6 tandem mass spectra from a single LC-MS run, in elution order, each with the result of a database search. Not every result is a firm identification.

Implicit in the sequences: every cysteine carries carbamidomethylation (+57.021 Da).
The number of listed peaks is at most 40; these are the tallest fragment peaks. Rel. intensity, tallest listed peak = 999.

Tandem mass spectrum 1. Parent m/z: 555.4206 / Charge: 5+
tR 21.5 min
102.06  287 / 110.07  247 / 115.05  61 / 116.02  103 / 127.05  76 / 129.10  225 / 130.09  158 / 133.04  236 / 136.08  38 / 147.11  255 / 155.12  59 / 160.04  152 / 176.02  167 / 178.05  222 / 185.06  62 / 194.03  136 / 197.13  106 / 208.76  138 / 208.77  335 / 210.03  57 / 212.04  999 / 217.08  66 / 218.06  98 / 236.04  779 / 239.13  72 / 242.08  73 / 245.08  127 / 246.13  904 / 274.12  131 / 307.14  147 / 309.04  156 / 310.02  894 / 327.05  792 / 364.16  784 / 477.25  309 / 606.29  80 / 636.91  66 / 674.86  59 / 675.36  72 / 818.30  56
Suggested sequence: CIPRVNHCDGHDDCGDGSDEIGCK
How sure: high, 90%
Competing matches: none in contention
Monoisotopic mass: 2772.0745 Da; Mass error: -2.8 ppm; Explained intensity: 40%; Residues the ladder does not order: C1-I2, P3-D16, G17-D19
Peak annotations:
m/z 102.06: immonium E
m/z 110.07: immonium H
m/z 129.10: y1-H2O
m/z 130.09: y1-NH3
m/z 133.04: a1
m/z 147.11: y1
m/z 239.13: y4++
m/z 246.13: a2
m/z 274.12: b2
m/z 307.14: y2
m/z 364.16: y3
m/z 477.25: y4
m/z 606.29: y5
m/z 636.91: b16+++

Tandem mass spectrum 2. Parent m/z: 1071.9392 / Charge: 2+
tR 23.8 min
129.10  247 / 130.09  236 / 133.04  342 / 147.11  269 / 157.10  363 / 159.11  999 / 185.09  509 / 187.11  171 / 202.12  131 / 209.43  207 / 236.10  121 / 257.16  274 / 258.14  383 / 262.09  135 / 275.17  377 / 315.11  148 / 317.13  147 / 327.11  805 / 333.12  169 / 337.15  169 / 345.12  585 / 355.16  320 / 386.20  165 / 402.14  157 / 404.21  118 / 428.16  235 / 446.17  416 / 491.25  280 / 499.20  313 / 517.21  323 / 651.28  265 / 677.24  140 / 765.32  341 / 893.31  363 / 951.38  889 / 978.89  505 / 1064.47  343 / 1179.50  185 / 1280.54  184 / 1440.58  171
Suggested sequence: SVPSCTACTDIGENCSEQK
How sure: very high, 99%
Competing matches: none in contention
Monoisotopic mass: 2141.8664 Da; Mass error: -1.2 ppm; Explained intensity: 83%; Residues the ladder does not order: S1-V2, P3-A7, G12-E13
Peak annotations:
m/z 129.10: y1-H2O
m/z 130.09: y1-NH3
m/z 133.04: immonium C(cam)
m/z 147.11: y1
m/z 157.10: int PS-CO
m/z 159.11: a2
m/z 185.09: int PS
m/z 187.11: b2
m/z 257.16: y2-H2O
m/z 258.14: y2-NH3
m/z 262.09: int CT
m/z 275.17: y2
m/z 315.11: int CTA-H2O
m/z 327.11: int PSC-H2O
m/z 333.12: int CTA
m/z 345.12: int PSC
m/z 386.20: y3-H2O
m/z 404.21: y3
m/z 446.17: int PSCT
m/z 491.25: y4
m/z 517.21: int PSCTA
m/z 651.28: y5
m/z 677.24: int PSCTAC
m/z 765.32: y6
m/z 951.38: y8
m/z 978.89: y17++
m/z 1064.47: y9
m/z 1179.50: y10
m/z 1280.54: y11
m/z 1440.58: y12

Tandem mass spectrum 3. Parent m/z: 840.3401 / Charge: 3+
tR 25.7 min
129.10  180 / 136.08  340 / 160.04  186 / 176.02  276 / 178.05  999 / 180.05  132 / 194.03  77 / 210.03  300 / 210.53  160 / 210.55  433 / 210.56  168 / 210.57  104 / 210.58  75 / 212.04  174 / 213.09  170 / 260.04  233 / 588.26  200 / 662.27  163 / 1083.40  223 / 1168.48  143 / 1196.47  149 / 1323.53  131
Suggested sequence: RCDGVYDCGLPDTTDEDDCKK
How sure: low, 60%
Competing matches: none in contention
Peak annotations:
m/z 129.10: y1-H2O
m/z 136.08: immonium Y
m/z 588.26: b5
m/z 662.27: y11++
m/z 1083.40: b9
m/z 1168.48: a10
m/z 1196.47: b10
m/z 1323.53: y11

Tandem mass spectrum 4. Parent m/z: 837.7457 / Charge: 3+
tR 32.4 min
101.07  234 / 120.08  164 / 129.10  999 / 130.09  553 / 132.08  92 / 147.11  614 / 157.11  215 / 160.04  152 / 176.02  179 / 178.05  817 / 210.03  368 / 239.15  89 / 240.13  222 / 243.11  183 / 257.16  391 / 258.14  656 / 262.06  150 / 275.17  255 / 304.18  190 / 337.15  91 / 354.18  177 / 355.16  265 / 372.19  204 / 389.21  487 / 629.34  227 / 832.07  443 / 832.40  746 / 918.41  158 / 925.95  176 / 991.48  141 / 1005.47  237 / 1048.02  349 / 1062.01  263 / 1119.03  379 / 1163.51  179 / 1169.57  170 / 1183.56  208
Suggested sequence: RFPVECESTGLVFRGNCINQK
How sure: high, 90%
Competing matches: none in contention
Monoisotopic mass: 2510.2158 Da; Mass error: -0.2 ppm; Explained intensity: 66%; Residues the ladder does not order: R1-F2, P3-E5, C6-E7, S8-G10, L11-C17
Peak annotations:
m/z 101.07: immonium Q
m/z 120.08: immonium F
m/z 129.10: y1-H2O
m/z 130.09: y1-NH3
m/z 147.11: y1
m/z 243.11: int NQ
m/z 257.16: y2-H2O
m/z 258.14: y2-NH3
m/z 275.17: y2
m/z 304.18: b2
m/z 372.19: y3-NH3
m/z 389.21: y3
m/z 629.34: b5
m/z 832.07: prec-NH3+++
m/z 832.40: prec-NH3+++ 13C
m/z 918.41: b7
m/z 1005.47: b17++
m/z 1062.01: b18++
m/z 1119.03: b19++
m/z 1163.51: b10

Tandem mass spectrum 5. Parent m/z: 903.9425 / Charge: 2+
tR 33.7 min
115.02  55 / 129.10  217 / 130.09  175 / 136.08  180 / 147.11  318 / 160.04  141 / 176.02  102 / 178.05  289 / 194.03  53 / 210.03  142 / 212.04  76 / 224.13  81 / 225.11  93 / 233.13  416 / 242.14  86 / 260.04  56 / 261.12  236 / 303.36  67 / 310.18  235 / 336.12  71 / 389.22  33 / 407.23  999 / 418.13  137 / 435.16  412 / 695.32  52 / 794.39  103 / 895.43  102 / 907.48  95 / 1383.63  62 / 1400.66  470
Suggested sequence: RFNNYVLGTYGDPYK
How sure: high, 90%
Competing matches: none in contention
Monoisotopic mass: 1805.8737 Da; Mass error: -1.8 ppm; Explained intensity: 68%; Residues the ladder does not order: R1-Y5, G8-D12
Peak annotations:
m/z 129.10: y1-H2O
m/z 130.09: y1-NH3
m/z 136.08: immonium Y
m/z 147.11: y1
m/z 233.13: int PY-CO
m/z 261.12: int PY
m/z 310.18: y2
m/z 336.12: int YGD
m/z 389.22: y3-H2O
m/z 407.23: y3
m/z 695.32: b5
m/z 794.39: b6
m/z 895.43: prec-NH3++
m/z 907.48: b7
m/z 1383.63: b12-NH3
m/z 1400.66: b12

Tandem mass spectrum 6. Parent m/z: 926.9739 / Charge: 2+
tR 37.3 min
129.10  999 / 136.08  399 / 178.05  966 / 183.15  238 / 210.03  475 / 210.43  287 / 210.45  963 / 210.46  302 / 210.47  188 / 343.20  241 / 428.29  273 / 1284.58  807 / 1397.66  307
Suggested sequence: KVDILGYYYRFCQK
How sure: low, 60%
Competing matches: none in contention
Peak annotations:
m/z 129.10: y1-H2O
m/z 136.08: immonium Y
m/z 343.20: b3
m/z 1284.58: y9
m/z 1397.66: y10

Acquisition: organism=Macrostomum lignano. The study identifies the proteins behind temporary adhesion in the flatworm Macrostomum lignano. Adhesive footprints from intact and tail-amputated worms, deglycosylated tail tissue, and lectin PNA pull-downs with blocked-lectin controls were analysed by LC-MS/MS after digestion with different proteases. The sample: strain: DV1; material: adhesive footprints. Enzymatic digestion was performed using trypsin. MS instrument: Q Exactive | fragmentation: HCD.